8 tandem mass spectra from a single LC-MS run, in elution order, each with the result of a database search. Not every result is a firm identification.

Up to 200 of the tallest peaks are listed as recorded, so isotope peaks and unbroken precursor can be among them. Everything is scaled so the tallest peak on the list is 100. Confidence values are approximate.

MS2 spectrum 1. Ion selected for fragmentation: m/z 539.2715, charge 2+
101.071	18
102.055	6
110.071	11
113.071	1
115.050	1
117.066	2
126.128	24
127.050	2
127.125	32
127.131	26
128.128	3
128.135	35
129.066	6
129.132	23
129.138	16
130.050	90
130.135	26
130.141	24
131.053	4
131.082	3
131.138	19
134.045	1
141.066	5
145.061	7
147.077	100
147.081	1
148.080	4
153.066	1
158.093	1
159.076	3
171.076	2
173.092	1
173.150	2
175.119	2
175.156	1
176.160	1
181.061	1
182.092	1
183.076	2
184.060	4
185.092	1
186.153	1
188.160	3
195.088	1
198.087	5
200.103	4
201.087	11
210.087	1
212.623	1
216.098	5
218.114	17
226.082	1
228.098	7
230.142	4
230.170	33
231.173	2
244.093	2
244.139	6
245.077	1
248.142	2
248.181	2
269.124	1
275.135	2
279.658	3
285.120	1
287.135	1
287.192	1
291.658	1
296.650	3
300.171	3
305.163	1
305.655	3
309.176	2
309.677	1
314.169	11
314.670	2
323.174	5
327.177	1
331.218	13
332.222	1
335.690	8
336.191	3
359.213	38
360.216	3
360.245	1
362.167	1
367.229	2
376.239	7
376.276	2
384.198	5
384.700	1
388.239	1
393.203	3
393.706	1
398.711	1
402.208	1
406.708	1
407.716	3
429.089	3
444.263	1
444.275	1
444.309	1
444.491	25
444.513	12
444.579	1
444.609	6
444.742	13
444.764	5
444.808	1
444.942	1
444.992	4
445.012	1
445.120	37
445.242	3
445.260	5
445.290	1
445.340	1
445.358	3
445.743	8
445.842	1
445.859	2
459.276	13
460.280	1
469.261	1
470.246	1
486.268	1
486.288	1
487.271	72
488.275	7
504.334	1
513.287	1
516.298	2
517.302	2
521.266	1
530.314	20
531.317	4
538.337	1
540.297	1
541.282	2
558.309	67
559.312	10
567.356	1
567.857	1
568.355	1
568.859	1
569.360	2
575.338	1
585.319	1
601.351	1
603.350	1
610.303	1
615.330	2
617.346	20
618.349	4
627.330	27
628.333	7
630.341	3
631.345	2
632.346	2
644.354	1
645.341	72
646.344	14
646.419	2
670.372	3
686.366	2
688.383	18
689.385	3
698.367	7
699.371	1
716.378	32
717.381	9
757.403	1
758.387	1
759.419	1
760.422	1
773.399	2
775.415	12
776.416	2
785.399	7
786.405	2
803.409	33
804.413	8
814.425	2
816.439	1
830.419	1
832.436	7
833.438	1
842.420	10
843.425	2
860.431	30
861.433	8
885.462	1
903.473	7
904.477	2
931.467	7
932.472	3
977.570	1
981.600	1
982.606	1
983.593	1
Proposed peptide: [+229.1629]-EQASASGAQ [99%]
Marked peaks: imm. Q (101.071); imm. E (102.055); int SG-CO (117.066); tag reporter (126.128); int SG-H2O (127.050); tag reporter (127.125); tag reporter (127.131); tag reporter (128.128); tag reporter (128.135); y1-H2O (129.066); tag reporter (129.132); tag reporter (129.138); tag reporter (130.135); tag reporter (130.141); int AS-CO (131.082); tag reporter (131.138); int AS-H2O (141.066); int SG (145.061); y1 (147.077); y1 13C (148.080); int AS (159.076); int ASG-H2O (198.087); y2-H2O (200.103); y2-NH3 (201.087); int ASG (216.098); y2 (218.114); cleaved tag (230.170); cleaved tag 13C (231.173); int QAS-H2O (269.124); y3 (275.135); int QAS (287.135); a1 (331.218); a1 13C (332.222); b1 (359.213); b1 13C (360.216); y4 (362.167); a2 (459.276); a2 13C (460.280); b2-H2O (469.261); b2-NH3 (470.246); b2 (487.271); b2 13C (488.275); a3 (530.314); a3 13C (531.317); b3-NH3 (541.282); b3 (558.309); b3 13C (559.312); a4 (617.346); a4 13C (618.349); b4-H2O (627.330); b4-H2O 13C (628.333); b4 (645.341); b4 13C (646.344); a5 (688.383); a5 13C (689.385); b5-H2O (698.367); b5-H2O 13C (699.371); b5 (716.378); b5 13C (717.381); a6 (775.415); a6 13C (776.416); b6-H2O (785.399); b6-H2O 13C (786.405); b6 (803.409); b6 13C (804.413); a7 (832.436); a7 13C (833.438); b7-H2O (842.420); b7-H2O 13C (843.425); b7 (860.431); b7 13C (861.433); a8 (903.473); a8 13C (904.477); b8 (931.467); b8 13C (932.472)

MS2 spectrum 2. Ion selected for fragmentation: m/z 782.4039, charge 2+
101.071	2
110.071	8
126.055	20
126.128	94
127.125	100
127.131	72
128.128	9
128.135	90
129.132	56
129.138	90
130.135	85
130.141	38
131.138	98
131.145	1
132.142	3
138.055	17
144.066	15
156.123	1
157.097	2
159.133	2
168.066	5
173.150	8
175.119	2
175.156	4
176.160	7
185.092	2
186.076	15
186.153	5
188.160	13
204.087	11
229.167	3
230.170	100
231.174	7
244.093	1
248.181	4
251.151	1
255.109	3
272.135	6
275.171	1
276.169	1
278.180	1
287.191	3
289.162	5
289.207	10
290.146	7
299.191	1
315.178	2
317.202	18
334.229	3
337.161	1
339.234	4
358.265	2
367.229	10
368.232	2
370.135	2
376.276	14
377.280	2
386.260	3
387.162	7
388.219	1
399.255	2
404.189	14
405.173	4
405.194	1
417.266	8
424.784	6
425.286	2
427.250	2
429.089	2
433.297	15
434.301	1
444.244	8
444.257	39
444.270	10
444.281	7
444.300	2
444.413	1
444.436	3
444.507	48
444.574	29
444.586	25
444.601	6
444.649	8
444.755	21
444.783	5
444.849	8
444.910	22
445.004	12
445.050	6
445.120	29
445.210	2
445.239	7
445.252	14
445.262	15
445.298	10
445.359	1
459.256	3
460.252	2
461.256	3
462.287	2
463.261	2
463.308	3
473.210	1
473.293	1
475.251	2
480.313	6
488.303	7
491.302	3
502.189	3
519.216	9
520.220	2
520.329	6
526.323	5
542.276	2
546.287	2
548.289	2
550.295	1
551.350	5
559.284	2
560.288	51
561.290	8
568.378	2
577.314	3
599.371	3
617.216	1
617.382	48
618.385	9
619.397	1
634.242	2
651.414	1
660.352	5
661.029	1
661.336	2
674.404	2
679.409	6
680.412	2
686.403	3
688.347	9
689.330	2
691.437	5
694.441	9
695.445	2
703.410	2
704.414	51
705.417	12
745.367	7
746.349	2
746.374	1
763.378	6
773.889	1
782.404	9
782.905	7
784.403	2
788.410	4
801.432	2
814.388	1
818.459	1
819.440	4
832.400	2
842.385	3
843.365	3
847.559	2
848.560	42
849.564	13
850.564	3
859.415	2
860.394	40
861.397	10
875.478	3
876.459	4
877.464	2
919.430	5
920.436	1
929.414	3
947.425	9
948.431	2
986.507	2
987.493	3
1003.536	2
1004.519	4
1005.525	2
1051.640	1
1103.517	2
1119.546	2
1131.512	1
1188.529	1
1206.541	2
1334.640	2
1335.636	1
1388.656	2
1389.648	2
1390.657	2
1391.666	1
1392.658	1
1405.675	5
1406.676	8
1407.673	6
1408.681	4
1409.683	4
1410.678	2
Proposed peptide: unknown

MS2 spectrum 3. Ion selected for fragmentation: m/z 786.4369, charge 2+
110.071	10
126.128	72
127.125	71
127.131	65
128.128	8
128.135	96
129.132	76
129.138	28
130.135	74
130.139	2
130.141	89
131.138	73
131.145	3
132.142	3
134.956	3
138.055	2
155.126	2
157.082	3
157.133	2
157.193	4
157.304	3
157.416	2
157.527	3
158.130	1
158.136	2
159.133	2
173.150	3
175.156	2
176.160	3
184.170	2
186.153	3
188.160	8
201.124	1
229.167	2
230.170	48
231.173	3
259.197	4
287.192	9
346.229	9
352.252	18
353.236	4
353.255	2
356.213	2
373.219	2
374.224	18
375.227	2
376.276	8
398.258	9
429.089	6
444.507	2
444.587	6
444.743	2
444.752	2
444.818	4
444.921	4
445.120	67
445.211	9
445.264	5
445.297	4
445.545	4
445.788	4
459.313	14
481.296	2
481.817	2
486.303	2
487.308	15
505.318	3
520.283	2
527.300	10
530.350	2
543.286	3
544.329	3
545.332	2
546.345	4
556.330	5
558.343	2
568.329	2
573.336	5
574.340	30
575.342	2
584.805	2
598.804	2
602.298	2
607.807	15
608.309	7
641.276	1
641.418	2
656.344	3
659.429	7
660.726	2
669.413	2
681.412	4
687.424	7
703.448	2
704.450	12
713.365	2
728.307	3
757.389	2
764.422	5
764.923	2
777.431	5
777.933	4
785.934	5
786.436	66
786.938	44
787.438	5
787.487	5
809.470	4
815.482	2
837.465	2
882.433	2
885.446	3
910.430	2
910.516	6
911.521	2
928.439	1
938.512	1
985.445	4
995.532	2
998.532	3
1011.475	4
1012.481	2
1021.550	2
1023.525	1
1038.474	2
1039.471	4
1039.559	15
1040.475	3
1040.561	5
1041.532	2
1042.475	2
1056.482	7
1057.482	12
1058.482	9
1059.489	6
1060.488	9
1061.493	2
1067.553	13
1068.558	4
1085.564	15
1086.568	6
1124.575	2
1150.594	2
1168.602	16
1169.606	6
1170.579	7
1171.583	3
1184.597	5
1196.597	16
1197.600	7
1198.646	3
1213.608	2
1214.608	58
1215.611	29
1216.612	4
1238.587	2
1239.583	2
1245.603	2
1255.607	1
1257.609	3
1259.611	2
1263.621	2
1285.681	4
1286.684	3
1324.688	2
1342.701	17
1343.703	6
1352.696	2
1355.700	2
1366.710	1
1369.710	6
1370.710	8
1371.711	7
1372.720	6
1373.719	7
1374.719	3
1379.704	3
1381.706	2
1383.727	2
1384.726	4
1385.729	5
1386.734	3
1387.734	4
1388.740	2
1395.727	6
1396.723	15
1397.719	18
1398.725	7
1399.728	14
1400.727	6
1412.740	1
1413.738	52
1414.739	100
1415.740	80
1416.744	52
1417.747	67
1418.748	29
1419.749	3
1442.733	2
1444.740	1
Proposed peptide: [+229.1629]-GSISIQTEEK[+229.1629] plus a sodium ion in place of a proton (+21.982 Da), site not determined [90%]
Marked peaks: tag reporter (126.128); tag reporter (127.125); tag reporter (127.131); tag reporter (128.128); tag reporter (128.135); tag reporter (129.132); tag reporter (129.138); tag reporter (130.135); tag reporter (130.139); tag reporter (130.141); tag reporter (131.138); tag reporter (131.145); tag reporter 13C (132.142); cleaved tag (230.170); cleaved tag 13C (231.173); a1 (259.197); b1 (287.192); a2 (346.229); b2-H2O (356.213); b2 (374.224); b2 13C (375.227); y1 (376.276); a3 (459.313); b3 (487.308); y2 (505.318); y7^2+ (543.286); a4 (546.345); b4-H2O (556.330); b4 (574.340); b4 13C (575.342); y3 (656.344); a5 (659.429); b5-H2O (669.413); b5 (687.424); y4 (757.389); precursor-H2O^2+ (777.431); precursor-H2O^2+ 13C (777.933); precursor^2+ (786.436); precursor^2+ 13C (786.938); precursor^2+ 13C2 (787.438); a6 (787.487); b6 (815.482); y5 (885.446); y6 (998.532); a8 (1039.559); a8 13C (1040.561); b8 (1067.553); b8 13C (1068.558); y7 (1085.564); y7 13C (1086.568); a9 (1168.602); a9 13C (1169.606); b9 (1196.597); b9 13C (1197.600); y8 (1198.646); y9 (1285.681); y9 13C (1286.684)

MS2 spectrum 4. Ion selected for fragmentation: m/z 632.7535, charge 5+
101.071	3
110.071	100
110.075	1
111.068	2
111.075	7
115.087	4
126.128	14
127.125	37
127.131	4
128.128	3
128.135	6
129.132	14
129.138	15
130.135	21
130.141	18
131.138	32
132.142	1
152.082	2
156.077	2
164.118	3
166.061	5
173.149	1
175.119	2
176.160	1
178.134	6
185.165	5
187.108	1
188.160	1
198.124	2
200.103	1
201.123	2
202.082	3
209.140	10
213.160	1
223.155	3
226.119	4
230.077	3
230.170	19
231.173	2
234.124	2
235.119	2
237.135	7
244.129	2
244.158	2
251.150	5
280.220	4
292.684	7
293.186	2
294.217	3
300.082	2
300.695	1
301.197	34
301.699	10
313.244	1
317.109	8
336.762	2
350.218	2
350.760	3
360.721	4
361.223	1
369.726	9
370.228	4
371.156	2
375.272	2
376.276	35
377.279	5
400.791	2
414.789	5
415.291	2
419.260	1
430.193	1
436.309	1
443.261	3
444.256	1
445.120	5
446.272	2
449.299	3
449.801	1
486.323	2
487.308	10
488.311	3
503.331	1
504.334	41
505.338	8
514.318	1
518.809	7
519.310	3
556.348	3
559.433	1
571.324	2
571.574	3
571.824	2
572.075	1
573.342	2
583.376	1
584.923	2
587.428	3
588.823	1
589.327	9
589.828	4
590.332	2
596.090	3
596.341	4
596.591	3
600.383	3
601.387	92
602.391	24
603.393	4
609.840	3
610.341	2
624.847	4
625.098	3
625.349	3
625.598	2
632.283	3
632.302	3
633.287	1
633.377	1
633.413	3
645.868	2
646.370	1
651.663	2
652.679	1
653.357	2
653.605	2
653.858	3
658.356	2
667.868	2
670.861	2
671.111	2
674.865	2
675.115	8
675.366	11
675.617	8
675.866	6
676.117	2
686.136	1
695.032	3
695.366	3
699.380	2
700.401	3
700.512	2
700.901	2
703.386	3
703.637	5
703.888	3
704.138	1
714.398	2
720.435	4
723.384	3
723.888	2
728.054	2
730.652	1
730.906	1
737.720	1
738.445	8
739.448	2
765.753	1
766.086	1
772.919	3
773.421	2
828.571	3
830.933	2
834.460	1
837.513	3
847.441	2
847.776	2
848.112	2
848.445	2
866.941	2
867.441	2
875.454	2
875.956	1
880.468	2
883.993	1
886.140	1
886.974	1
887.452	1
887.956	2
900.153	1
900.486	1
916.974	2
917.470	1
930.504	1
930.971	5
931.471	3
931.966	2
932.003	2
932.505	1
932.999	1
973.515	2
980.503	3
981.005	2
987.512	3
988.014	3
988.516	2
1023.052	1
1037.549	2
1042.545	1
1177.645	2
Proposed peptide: [+229.1629]-SLGLK[+229.1629]MLQC[+57.0215]GYSVVFGSRN[+0.9840]PQK[+229.1629] picked at isotope +2 [25%]
Marked peaks: imm. Q (101.071); tag reporter (126.128); tag reporter (127.125); tag reporter (127.131); tag reporter (128.128); tag reporter (128.135); tag reporter (129.132); tag reporter (129.138); tag reporter (130.135); tag reporter (130.141); tag reporter (131.138); tag reporter 13C (132.142); cleaved tag (230.170); cleaved tag 13C (231.173); y2-NH3^2+ (244.158); y3-NH3^2+ (292.684); y3-NH3^2+ 13C (293.186); y3^2+ (301.197); y3^2+ 13C (301.699); y1 (376.276); y1 13C (377.279); y2-H2O (486.323); b3 (487.308); b3 13C (488.311); y2 (504.334); y2 13C (505.338); y3-H2O (583.376); y3 (601.387); int LK[+229.1629]M (602.391); int LK[+229.1629]M 13C (603.393); y4-NH3 (699.380)

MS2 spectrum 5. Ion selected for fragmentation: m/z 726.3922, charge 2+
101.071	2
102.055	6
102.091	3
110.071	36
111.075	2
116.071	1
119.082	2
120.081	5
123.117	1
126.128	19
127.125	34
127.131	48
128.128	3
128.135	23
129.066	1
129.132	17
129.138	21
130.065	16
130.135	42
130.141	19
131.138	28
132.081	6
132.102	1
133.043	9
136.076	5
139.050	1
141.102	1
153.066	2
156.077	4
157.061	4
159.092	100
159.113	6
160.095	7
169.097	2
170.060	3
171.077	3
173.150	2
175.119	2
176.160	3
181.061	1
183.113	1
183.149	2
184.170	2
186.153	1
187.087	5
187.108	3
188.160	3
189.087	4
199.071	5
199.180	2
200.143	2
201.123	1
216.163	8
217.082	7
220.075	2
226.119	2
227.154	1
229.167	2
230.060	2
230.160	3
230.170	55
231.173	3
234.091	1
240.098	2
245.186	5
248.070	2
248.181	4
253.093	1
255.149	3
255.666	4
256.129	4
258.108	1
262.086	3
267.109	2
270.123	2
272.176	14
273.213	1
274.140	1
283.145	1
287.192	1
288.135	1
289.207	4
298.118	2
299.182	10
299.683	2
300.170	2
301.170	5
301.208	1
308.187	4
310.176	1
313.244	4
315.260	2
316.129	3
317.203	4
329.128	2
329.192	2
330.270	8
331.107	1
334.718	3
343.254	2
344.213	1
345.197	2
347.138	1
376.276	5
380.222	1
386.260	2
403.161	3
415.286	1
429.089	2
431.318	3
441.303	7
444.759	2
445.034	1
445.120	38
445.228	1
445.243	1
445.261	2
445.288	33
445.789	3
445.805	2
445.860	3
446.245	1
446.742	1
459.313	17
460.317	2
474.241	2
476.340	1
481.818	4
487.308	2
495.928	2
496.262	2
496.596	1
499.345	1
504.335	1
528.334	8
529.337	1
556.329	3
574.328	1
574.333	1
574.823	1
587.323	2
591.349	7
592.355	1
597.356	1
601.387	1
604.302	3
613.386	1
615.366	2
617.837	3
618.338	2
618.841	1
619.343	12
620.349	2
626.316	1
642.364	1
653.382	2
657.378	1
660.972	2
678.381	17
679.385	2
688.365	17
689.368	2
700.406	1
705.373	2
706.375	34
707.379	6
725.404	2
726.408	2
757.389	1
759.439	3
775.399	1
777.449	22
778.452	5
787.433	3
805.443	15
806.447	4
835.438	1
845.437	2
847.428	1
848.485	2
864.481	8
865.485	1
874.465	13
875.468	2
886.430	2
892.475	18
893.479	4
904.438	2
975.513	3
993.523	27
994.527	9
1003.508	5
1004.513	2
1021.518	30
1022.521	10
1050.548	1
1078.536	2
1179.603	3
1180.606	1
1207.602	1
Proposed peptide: K[+229.1629]TC[+57.0215]SVSEWII [85%]
Marked peaks: imm. E (102.055); tag reporter (126.128); tag reporter (127.125); tag reporter (127.131); tag reporter (128.128); tag reporter (128.135); tag reporter (129.132); tag reporter (129.138); tag reporter (130.135); tag reporter (130.141); tag reporter (131.138); y1 (132.102); imm. C(cam) (133.043); imm. W (159.092); imm. W 13C (160.095); cleaved tag (230.170); cleaved tag 13C (231.173); y2 (245.186); int SVS-H2O (256.129); int SVS (274.140); int C[+57.0215]SV-H2O (329.128); a1 (330.270); int C[+57.0215]SV (347.138); int SEW (403.161); a2 (431.318); b2-H2O (441.303); b6^2+ (446.742); b2 (459.313); b2 13C (460.317); a3 (591.349); a3 13C (592.355); b8^2+ (604.302); b3 (619.343); b3 13C (620.349); a4 (678.381); a4 13C (679.385); b4-H2O (688.365); b4-H2O 13C (689.368); b4 (706.375); b4 13C (707.379); a5 (777.449); a5 13C (778.452); b5-H2O (787.433); b5 (805.443); b5 13C (806.447); a6 (864.481); a6 13C (865.485); b6-H2O (874.465); b6-H2O 13C (875.468); b6 (892.475); b6 13C (893.479); a7 (993.523); a7 13C (994.527); b7-H2O (1003.508); b7-H2O 13C (1004.513); b7 (1021.518); b7 13C (1022.521); a8 (1179.603); a8 13C (1180.606); b8 (1207.602)

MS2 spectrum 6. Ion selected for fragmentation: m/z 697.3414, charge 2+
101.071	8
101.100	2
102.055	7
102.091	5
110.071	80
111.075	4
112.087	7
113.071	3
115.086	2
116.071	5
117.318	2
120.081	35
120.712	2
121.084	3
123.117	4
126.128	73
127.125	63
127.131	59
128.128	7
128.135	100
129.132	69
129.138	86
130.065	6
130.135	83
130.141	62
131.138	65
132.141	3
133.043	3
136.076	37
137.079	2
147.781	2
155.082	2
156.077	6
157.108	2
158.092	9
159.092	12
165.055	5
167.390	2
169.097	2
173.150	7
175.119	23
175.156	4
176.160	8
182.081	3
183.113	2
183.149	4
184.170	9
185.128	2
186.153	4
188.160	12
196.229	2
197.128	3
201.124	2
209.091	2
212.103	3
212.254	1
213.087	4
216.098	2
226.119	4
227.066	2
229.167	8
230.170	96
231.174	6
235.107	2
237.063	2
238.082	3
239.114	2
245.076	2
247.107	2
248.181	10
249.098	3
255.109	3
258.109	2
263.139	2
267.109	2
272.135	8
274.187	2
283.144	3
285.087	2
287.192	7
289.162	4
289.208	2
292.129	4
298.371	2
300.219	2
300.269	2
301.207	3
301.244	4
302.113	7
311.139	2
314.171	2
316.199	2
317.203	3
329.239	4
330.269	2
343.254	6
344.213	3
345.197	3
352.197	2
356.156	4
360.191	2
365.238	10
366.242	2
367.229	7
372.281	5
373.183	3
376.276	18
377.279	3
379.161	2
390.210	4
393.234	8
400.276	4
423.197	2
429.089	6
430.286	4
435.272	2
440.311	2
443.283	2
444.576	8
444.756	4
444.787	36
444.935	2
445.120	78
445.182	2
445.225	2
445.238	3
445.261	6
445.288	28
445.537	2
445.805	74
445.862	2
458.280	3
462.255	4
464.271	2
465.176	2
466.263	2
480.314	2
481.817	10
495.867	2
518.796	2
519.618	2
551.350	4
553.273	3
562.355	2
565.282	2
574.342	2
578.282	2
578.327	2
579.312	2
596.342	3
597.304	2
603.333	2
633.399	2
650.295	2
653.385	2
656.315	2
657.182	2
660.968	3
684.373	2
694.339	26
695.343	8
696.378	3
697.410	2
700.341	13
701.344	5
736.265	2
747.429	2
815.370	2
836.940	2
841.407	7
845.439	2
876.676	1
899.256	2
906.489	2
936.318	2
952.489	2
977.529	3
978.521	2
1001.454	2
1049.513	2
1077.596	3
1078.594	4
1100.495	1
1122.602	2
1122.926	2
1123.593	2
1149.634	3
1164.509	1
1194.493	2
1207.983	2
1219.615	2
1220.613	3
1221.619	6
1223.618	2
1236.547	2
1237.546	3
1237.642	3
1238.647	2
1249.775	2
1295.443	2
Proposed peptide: [+229.1629]-YWDFYTNR [90%]
Marked peaks: imm. R-NH3 (112.087); imm. F (120.081); imm. F 13C (121.084); tag reporter (126.128); tag reporter (127.125); tag reporter (127.131); tag reporter (128.128); tag reporter (128.135); tag reporter (129.132); tag reporter (129.138); tag reporter (130.135); tag reporter (130.141); tag reporter (131.138); tag reporter 13C (132.141); imm. Y (136.076); imm. Y 13C (137.079); y1-H2O (157.108); y1-NH3 (158.092); imm. W (159.092); y1 (175.119); cleaved tag (230.170); cleaved tag 13C (231.174); y2-NH3 (272.135); y2 (289.162); a1 (365.238); a1 13C (366.242); y3-NH3 (373.183); int YTN (379.161); y3 (390.210); b1 (393.234); y4 (553.273); b2 (579.312); b3 (694.339); b3 13C (695.343); y5 (700.341); y5 13C (701.344); y6 (815.370); b4 (841.407); y7 (1001.454)

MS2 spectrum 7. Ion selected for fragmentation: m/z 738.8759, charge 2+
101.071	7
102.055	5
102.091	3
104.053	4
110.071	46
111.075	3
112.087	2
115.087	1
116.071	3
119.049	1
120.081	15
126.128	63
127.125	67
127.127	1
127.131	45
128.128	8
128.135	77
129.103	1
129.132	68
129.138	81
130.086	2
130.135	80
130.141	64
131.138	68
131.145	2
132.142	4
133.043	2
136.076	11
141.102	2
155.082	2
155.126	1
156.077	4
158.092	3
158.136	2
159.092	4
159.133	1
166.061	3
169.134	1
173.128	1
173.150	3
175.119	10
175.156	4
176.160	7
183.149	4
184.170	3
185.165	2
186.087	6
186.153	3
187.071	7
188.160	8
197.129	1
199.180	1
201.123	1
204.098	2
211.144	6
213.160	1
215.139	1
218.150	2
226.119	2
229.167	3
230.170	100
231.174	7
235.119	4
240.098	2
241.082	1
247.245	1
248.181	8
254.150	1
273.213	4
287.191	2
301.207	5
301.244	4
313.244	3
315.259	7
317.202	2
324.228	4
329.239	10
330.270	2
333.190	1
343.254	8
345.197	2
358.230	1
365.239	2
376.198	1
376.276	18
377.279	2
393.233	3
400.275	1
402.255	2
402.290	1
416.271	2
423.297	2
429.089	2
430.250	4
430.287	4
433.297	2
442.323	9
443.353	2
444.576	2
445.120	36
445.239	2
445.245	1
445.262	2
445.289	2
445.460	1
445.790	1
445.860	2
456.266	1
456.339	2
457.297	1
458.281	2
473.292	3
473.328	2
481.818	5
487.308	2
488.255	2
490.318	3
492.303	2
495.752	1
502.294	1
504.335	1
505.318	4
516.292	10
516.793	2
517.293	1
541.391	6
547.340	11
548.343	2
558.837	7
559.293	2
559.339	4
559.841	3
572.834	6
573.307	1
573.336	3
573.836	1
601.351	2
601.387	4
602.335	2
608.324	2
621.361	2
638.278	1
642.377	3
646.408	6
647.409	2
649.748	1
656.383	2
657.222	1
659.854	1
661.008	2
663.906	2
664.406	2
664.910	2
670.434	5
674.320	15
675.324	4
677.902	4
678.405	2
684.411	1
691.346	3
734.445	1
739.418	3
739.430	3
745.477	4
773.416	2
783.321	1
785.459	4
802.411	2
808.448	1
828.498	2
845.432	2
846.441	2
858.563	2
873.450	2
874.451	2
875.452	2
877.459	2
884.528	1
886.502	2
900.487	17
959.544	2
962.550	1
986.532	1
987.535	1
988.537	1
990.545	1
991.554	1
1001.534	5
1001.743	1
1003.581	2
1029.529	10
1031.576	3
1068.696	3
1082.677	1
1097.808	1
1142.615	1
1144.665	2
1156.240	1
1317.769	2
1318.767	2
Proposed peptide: [+229.1629]-VLVEDDEIMQG [90%]
Marked peaks: imm. Q (101.071); imm. E (102.055); imm. M (104.053); tag reporter (126.128); tag reporter (127.125); tag reporter (127.127); tag reporter (127.131); tag reporter (128.128); tag reporter (128.135); tag reporter (129.132); tag reporter (129.138); tag reporter (130.135); tag reporter (130.141); tag reporter (131.138); tag reporter (131.145); tag reporter 13C (132.142); y2-H2O (186.087); y2-NH3 (187.071); y2 (204.098); cleaved tag (230.170); cleaved tag 13C (231.174); a1 (301.244); b1 (329.239); b2 (442.323); b3 (541.391); b4 (670.434); b5 (785.459); b6 (900.487); a7 (1001.534); b7 (1029.529); b8 (1142.615)

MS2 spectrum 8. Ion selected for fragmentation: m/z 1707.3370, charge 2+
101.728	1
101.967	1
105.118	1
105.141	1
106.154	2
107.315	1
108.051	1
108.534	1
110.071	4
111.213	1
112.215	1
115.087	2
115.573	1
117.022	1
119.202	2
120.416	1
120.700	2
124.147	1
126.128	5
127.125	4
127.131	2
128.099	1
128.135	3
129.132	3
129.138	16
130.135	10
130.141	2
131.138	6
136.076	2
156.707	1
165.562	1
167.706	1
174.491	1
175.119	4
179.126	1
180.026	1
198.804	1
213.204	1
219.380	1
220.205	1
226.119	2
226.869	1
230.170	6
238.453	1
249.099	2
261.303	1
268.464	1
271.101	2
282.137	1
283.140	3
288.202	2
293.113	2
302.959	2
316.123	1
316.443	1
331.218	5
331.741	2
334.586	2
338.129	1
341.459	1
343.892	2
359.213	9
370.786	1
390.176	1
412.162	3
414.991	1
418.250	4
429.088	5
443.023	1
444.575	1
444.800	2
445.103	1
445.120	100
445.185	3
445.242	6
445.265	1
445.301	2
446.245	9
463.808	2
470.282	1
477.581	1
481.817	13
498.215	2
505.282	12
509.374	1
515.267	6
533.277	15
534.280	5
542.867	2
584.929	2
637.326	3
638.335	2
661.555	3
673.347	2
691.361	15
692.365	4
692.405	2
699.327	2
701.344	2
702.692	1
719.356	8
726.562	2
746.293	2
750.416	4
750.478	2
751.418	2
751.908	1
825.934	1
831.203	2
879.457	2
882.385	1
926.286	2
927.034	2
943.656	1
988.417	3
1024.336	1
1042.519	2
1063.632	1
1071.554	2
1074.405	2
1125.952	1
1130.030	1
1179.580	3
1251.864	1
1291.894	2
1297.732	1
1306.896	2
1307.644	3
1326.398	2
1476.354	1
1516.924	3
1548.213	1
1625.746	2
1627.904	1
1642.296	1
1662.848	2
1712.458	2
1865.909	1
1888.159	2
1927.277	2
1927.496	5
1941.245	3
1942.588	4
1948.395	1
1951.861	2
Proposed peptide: [+229.1629]-ESSWPQGFGQLTQLGMEQHYELGEYIR picked at isotope +1 [98%]
Marked peaks: imm. H (110.071); tag reporter (126.128); tag reporter (127.125); tag reporter (127.131); tag reporter (128.135); tag reporter (129.132); tag reporter (129.138); tag reporter (130.135); tag reporter (130.141); tag reporter (131.138); imm. Y (136.076); y1 (175.119); cleaved tag (230.170); int PQG (283.140); y2 (288.202); a1 (331.218); b1 (359.213); int QGFG (390.176); a2 (418.250); b2 (446.245); a3 (505.282); b3-H2O (515.267); b3 (533.277); b3 13C (534.280); y5 (637.326); y5 13C (638.335); a4 (691.361); a4 13C (692.365); b4-H2O (701.344); b4 (719.356); y6 (750.416); y6 13C (751.418); y7 (879.457); y8 (1042.519); y9 (1179.580); y10 (1307.644)

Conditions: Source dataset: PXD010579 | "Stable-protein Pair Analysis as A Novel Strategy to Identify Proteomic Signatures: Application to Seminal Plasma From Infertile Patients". The analysed material came from Homo sapiens. Recorded for this sample: material: seminal plasma. Protein cleavage by trypsin. Fragmentation by HCD; spectra measured on LTQ Orbitrap Velos.